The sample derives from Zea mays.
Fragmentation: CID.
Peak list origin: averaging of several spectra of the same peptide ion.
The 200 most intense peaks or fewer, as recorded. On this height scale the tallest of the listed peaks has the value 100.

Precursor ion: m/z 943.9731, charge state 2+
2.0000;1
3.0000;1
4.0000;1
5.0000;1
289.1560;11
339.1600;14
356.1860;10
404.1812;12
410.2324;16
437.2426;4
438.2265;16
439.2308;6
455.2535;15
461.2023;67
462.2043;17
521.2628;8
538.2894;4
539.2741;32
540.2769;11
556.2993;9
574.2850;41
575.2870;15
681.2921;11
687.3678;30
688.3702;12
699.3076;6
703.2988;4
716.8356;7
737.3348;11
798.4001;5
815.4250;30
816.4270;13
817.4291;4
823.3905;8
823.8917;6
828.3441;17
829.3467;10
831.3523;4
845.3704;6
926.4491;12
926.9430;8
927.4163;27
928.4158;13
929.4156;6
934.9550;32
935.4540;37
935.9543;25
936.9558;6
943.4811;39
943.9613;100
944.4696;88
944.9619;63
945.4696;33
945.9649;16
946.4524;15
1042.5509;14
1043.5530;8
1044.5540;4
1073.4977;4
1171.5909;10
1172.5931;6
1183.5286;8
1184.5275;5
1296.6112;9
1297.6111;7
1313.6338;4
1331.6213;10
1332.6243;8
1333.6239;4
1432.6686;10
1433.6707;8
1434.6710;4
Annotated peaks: {"289.1560": "y2", "404.1812": "y3", "461.2023": "y4", "574.2850": "y5", "687.3678": "y6", "815.4250": "y7", "1042.5509": "y9", "1171.5909": "y10", "1331.6213": "y11", "1432.6686": "y12", "716.8356": "y12^2+", "823.3905": "y14^2+", "356.1860": "b3", "455.2535": "b4", "556.2993": "b5", "845.3704": "b7", "1313.6338": "b11", "798.4001": "y7-NH3", "339.1600": "b3-NH3", "437.2426": "b4-H2O", "438.2265": "b4-NH3", "538.2894": "b5-H2O", "539.2741": "b5-NH3", "699.3076": "b6-NH3", "828.3441": "b7-NH3", "927.4163": "b8-NH3", "1183.5286": "b10-NH3", "1296.6112": "b11-NH3", "934.9550": "precursor-H2O^2+", "943.9613": "precursor^2+", "439.2308": "b4-NH3 M+1", "462.2043": "y4 M+1", "540.2769": "b5-NH3 M+1", "575.2870": "y5 M+1", "688.3702": "y6 M+1", "816.4270": "y7 M+1", "817.4291": "y7 M+2", "823.8917": "y14^2+ M+1", "829.3467": "b7-NH3 M+1", "928.4158": "b8-NH3 M+1", "929.4156": "b8-NH3 M+2", "935.4540": "precursor-H2O^2+ M+1", "935.9543": "precursor-H2O^2+ M+2", "944.4696": "precursor^2+ M+1", "944.9619": "precursor^2+ M+2", "945.4696": "precursor^2+ M+3", "1043.5530": "y9 M+1", "1044.5540": "y9 M+2", "1172.5931": "y10 M+1", "1184.5275": "b10-NH3 M+1", "1297.6111": "b11-NH3 M+1", "1332.6243": "y11 M+1", "1333.6239": "y11 M+2", "1433.6707": "y12 M+1", "1434.6710": "y12 M+2"}
Possible peptides: {"QINVTC[+57.0215]EVQQLLGN[+0.9840]NR": "85%", "QINVTC[+57.0215]EVQQLLGNN[+0.9840]R": "15%"}
These differ only in where the modification sits.
PTMs: carbamidomethylation on C6 and deamidation on N14; Share of listed intensity explained: 86%; Bond coverage: 12 of 15; Protein: ATP synthase subunit beta, chloroplastic (atpB, P00827); Organism: Zea mays; Order not shown by the fragments: Q1-I2, V8-Q9, N15-R16